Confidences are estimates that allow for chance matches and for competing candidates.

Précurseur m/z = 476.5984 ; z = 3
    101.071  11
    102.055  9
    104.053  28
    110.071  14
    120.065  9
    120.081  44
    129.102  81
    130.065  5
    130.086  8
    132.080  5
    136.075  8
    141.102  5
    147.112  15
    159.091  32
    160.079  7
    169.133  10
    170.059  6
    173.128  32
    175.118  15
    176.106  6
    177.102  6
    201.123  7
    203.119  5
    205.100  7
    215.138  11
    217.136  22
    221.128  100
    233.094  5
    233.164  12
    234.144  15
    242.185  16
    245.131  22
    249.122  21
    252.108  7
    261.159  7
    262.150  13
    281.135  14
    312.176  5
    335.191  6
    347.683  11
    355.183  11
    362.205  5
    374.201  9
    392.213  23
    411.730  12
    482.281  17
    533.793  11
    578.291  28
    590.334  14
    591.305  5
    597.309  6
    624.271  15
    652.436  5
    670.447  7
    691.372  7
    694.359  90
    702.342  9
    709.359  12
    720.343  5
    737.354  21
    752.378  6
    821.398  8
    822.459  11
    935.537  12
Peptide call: TFLMIKPDAVHR
Certainty: almost certain, 99%
Modified residues: none | Molecular formula: C65H106N18O16S | Mass error: -1.5 ppm | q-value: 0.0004 | Neutral mass: 1426.773 Da | Residues whose order the peaks leave open: T1-F2, A9-V10
Marked peaks: 221.128 = a2, 694.359 = y6, 120.081 = F immonium, 104.053 = M immonium, 217.136 = internal LM-CO, 245.131 = internal LM, 249.122 = b2, 482.281 = y4, 242.185 = internal IK, 175.118 = y1, 110.071 = H immonium, 590.334 = y10++, 935.537 = y8, 411.730 = y7++, 233.164 = internal FL-CO, 822.459 = y7, 533.793 = y9++, 347.683 = y6++, 261.159 = internal FL, 597.309 = y5, 362.205 = b3, 312.176 = y2

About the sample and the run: Taxonomy: Actinia fragacea. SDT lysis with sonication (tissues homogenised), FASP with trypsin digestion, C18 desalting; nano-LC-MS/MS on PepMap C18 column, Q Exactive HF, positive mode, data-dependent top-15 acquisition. Digest: trypsin. Spectra were recorded on Q Exactive HF using HCD fragmentation.